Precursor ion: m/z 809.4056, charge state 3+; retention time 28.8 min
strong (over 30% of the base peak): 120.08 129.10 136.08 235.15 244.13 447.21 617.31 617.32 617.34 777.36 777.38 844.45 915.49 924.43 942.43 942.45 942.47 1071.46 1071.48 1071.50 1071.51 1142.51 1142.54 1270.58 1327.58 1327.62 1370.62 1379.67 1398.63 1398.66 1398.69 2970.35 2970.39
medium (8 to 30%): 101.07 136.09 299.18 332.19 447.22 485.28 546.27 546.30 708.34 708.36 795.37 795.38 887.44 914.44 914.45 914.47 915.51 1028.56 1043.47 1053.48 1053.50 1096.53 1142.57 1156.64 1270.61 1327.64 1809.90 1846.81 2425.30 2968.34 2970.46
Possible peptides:
- EFGRFASFEAQGALANIAVDKAN	secure
Modified residues: none; Chemical formula: C108H164N30O34; Calculated mass: 2425.2026 Da; Bonds covered: 14 of 22; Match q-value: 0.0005; From protein: HLA class II histocompatibility antigen, DR alpha chain (HLA-DRA, P01903); Position in protein: 72-94; Species: Homo sapiens; Neutral mass: 2425.195 Da
Assigned peaks: immonium Q at 101.07 | immonium F at 120.08 | y3 at 332.19 | y4 at 447.22 | y5 at 546.30 | y6 at 617.32 | b6 at 708.34 | b7-H2O at 777.36 | b7 at 795.38 | y8 at 844.45 | a8 at 914.45 | y9 at 915.49 | b8-H2O at 924.43 | b8 at 942.45 | y10 at 1028.56 | b9-H2O at 1053.48 | b9 at 1071.50 | b10 at 1142.54 | y12 at 1156.64 | b11 at 1270.58 | b12 at 1327.62 | b13 at 1398.63 | b17 at 1809.90

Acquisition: The sample was sourced from Homo sapiens. Conditions of this sample: run type: fraction series; strain: IHW09090; material: HLA-homozygous B lymphoblastoid cells; medium: RPMI with 15% fetal bovine serum and sodium pyruvate; extract: HLA-DQ-bound peptides (SPVL3 antibody affinity eluate); fraction: RP-HPLC fraction 24. Prep note: protease digestion skipped. For these measurements the instrument was TripleTOF 5600.